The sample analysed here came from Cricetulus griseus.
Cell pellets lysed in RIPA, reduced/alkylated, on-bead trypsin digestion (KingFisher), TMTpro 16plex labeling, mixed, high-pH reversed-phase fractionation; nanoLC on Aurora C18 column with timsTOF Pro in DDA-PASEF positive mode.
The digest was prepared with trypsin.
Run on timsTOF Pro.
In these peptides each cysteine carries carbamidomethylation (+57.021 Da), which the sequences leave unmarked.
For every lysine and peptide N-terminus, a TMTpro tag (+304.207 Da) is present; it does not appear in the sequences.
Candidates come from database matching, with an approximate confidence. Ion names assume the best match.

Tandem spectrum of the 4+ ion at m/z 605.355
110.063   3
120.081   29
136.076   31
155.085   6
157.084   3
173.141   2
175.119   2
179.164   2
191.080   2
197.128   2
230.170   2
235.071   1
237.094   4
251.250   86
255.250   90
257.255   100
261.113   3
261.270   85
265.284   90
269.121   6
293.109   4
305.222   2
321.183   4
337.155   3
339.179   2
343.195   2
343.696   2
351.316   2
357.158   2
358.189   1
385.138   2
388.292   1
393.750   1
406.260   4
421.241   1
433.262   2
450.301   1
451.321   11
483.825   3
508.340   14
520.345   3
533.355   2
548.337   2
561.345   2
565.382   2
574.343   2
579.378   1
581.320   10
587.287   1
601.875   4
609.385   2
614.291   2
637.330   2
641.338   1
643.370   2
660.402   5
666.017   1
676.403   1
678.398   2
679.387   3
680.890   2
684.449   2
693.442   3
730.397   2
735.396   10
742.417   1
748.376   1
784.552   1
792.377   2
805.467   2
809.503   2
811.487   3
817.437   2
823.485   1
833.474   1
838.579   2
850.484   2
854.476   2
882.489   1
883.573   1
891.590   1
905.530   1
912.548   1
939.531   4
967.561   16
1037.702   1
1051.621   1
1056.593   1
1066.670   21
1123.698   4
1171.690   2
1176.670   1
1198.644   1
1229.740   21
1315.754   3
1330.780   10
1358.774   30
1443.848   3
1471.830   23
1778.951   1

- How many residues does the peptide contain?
  Length: 13 residues.

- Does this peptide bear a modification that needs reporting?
  The answer is no.

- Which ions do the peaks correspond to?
  Y immonium 136.076; b1 406.260; y1 451.321; y2 508.340; y5-NH3 817.437; b9^2+ 850.484; b4 1066.670; b5 1229.740; a6 1330.780; b6 1358.774

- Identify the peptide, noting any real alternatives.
  TKEVYELLDNPGK [99%]

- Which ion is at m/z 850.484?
  The peak at m/z 850.484 is the ion b9^2+, which here means the first 9 residues (TKEVYELLD), charge 2+.

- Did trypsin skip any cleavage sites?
  The sequence shows 1: after K2.

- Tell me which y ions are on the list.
  y1 and y2.